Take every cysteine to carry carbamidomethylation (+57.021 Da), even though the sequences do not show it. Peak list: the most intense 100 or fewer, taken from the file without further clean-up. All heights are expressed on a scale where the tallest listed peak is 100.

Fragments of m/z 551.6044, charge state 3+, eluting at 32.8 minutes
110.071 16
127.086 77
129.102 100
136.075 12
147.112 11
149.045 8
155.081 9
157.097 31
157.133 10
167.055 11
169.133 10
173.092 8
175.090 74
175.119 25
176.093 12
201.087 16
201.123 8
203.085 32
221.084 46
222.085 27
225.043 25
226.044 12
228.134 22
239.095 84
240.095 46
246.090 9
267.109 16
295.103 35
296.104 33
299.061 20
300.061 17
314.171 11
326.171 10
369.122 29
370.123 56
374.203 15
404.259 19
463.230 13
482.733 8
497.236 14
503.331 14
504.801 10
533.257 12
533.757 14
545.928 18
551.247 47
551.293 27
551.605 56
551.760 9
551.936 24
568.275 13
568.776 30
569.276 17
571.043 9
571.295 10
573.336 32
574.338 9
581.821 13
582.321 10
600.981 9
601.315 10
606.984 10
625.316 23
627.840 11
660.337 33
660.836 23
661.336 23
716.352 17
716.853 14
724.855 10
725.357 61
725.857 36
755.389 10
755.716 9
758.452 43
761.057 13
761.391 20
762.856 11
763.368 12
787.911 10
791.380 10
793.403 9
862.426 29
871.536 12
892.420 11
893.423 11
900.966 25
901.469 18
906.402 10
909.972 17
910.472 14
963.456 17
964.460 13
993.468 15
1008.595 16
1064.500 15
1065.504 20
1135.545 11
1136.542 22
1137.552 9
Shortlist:
1. KGMETIMDDEVTKR - 0.90
Modifications: none; Chemical formula: C67H117N19O25S2; Theoretical neutral mass: 1651.7909 Da; Share of listed intensity explained: 15%; Cleavages seen: 7 of 13; Precursor neutral mass: 1651.791 Da; Order not fixed by the main ion series: G2-I6, D9-E10, T12-K13
Fragment matches:
* 175.12 = y1
* 374.20 = y6²⁺
* 404.26 = y3
* 497.24 = y8²⁺
* 503.33 = y4
* 545.93 = prec-NH3³⁺
* 551.61 = prec³⁺
* 551.94 = prec³⁺ iso1
* 660.34 = b6
* 661.34 = b6 iso1
* 762.86 = y13²⁺
* 791.38 = b7
* 862.43 = y7
* 906.40 = b8
* 993.47 = y8

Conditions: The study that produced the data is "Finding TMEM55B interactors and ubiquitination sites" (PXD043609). Species of origin: Homo sapiens. Protease: trypsin. The peptide ions were fragmented by HCD; the mass spectrometer was Orbitrap Fusion Lumos.